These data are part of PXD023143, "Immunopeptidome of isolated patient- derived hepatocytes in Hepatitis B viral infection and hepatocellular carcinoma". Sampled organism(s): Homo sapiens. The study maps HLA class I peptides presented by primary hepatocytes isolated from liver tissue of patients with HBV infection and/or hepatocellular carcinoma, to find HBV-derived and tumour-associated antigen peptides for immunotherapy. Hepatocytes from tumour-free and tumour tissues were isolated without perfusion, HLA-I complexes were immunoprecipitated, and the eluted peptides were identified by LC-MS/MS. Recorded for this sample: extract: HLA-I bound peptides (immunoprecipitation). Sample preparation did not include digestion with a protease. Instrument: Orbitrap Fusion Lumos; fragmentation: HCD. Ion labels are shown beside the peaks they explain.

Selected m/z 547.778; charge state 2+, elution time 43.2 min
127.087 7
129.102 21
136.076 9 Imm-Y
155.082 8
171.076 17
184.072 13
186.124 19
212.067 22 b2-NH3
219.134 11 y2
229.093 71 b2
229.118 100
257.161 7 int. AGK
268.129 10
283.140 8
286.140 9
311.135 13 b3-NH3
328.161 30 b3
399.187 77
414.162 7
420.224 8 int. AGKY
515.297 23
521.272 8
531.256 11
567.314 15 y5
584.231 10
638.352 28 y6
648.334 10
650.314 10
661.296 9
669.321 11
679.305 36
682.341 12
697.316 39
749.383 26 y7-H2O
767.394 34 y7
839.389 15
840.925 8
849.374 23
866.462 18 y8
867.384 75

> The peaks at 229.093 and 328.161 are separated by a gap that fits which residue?
The spacing comes out at 99.068. That corresponds to valine (V), residue mass 99.068.

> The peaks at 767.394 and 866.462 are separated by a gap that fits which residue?
The observed gap, 99.068, agrees with the residue mass of valine (V), 99.068.

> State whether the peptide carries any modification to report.
The answer is no.

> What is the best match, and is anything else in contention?
NNVEAGKYTV (confidence 0.99)

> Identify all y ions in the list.
y2, y5, y6, y7 and y8.

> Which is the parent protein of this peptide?
Hydroxymethylglutaryl-CoA synthase, mitochondrial (HMGCS2, P54868), residues 77 to 86.

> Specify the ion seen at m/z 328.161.
The annotation at m/z 328.161 is b3, which stands for the first 3 residues (NNV), charge 1+.